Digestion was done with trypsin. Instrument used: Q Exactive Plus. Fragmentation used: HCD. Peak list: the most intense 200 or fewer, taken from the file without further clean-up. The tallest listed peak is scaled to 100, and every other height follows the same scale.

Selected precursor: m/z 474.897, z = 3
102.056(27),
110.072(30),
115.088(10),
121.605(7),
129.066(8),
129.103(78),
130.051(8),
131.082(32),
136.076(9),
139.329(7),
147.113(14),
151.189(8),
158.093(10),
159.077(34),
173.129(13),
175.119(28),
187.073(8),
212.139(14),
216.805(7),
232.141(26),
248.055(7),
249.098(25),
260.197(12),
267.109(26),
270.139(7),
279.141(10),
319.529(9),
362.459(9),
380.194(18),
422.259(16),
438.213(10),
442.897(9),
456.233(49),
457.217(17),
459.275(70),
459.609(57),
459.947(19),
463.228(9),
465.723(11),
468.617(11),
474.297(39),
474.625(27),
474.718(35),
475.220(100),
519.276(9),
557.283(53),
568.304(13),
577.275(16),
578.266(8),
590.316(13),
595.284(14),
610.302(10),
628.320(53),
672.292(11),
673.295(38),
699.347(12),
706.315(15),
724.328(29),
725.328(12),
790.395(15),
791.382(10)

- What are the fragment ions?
  175.119  y1 +R
456.233  y4 +GSH
557.283  y5 +T
279.141  y5++
628.320  y6 +A
699.347  y7 +A
267.109  b2 +EH
380.194  b3 +L
595.284  b5 +TN
724.328  b6 +E
158.093  y1-NH3
270.139  y5-H2O++
610.302  y6-H2O
249.098  b2-H2O
463.228  b4-H2O
577.275  b5-H2O
706.315  b6-H2O
102.056  a1
131.082  internal TG-CO
159.077  internal TG
110.072  Imm-H
725.328  b6 isotope

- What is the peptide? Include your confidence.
  EHLTNEAATGSHR [secure, 99%]

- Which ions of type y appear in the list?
  y1, y4, y5, y6 and y7.

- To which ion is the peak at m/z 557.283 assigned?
  mz=557.283; ion=y5; description=the last 5 residues (TGSHR), charge 1+

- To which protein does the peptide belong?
  Uveal autoantigen with coiled-coil domains and ankyrin repeats (Uaca, Q8CGB3), residues 530 to 542.

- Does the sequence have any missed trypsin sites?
  The peptide contains none.